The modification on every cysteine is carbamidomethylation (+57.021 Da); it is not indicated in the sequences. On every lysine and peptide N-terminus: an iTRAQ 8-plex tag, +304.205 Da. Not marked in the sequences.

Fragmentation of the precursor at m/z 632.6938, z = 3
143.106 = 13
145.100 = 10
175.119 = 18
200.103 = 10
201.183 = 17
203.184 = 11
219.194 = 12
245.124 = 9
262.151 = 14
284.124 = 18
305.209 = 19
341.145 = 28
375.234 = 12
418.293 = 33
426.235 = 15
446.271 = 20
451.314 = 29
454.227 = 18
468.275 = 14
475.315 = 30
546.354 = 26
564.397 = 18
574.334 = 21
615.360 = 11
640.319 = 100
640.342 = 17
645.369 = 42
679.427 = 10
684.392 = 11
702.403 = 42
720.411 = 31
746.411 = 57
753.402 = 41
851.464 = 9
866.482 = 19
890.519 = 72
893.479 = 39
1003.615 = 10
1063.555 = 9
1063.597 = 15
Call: LGASSLGLFTAQALSR [99%]
Modifications: only the fixed ones
Elemental formula: C77[13C]7H142N23[15N]O25
Precursor error: -9.9 ppm
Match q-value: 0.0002
Protein's organism: Felis catus
Peak assignments:
b7+: 890.52
y7+: 746.41
b5-H2O+: 702.40
y6+: 645.37
y8+: 893.48
b1+: 418.29
b5+: 720.41
b2+: 475.32
b3+: 546.35
y5+: 574.33
y4+: 446.27
y1+: 175.12
y10+: 1063.60
y2+: 262.15
y3+: 375.23
AQ internal: 200.10
b8+: 1003.62
y2-NH3+: 245.12

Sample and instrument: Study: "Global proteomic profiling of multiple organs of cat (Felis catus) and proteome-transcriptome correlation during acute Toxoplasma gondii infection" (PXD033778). Sample: Felis catus. Conditions of this sample: time: 7 days post-infection. Proteins were cut into peptides with trypsin. The instrument in this experiment was TripleTOF 5600.